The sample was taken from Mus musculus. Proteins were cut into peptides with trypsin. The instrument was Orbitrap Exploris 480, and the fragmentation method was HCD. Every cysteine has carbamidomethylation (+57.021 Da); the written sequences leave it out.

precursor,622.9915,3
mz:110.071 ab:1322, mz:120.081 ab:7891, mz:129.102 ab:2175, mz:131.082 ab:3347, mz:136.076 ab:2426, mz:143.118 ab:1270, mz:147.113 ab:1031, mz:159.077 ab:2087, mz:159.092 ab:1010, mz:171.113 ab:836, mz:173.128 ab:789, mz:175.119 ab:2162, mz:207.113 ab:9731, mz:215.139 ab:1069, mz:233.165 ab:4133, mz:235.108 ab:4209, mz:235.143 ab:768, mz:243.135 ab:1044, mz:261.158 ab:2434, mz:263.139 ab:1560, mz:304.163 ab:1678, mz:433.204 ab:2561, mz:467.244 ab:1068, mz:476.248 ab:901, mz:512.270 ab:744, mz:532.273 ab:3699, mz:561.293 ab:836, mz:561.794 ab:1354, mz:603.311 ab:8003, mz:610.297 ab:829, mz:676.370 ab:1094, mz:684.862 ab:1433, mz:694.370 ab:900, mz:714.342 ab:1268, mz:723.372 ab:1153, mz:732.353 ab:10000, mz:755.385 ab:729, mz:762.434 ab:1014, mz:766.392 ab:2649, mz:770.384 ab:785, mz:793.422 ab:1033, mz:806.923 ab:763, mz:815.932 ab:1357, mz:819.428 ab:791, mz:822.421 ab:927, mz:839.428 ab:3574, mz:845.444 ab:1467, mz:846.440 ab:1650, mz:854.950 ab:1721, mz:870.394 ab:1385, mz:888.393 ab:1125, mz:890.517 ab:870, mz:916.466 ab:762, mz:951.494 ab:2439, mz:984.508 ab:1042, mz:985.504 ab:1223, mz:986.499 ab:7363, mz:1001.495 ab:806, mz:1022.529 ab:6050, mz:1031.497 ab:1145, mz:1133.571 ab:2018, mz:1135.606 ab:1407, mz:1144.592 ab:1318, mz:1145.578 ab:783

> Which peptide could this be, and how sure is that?
SASINHLLDALEAVEER
Confidence: 99%
Close rivals: n/a

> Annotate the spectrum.
- H immonium, 110.07
- a2+, 131.08
- AV-CO internal, 143.12
- b2+, 159.08
- AV internal, 171.11
- y1+, 175.12
- LE-CO internal, 215.14
- LE internal, 243.14
- y2+, 304.16
- y3+, 433.20
- b9-H2O++, 467.24
- b9++, 476.25
- y4+, 532.27
- y5+, 603.31
- b6+, 610.30
- y6-H2O+, 714.34
- b7+, 723.37
- y6+, 732.35
- b8-NH3+, 819.43
- y7+, 845.44
- y15-NH3++, 846.44
- y15++, 854.95
- y8+, 916.47
- b9+, 951.49
- b10+, 1022.53
- y9+, 1031.50
- b11+, 1135.61
- y10+, 1144.59

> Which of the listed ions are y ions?
y1, y2, y3, y4, y5, y6, y7, y8, y9, y10 and y15.

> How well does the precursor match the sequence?
With a calculated m/z of 622.9900, the error comes to +2.3 ppm.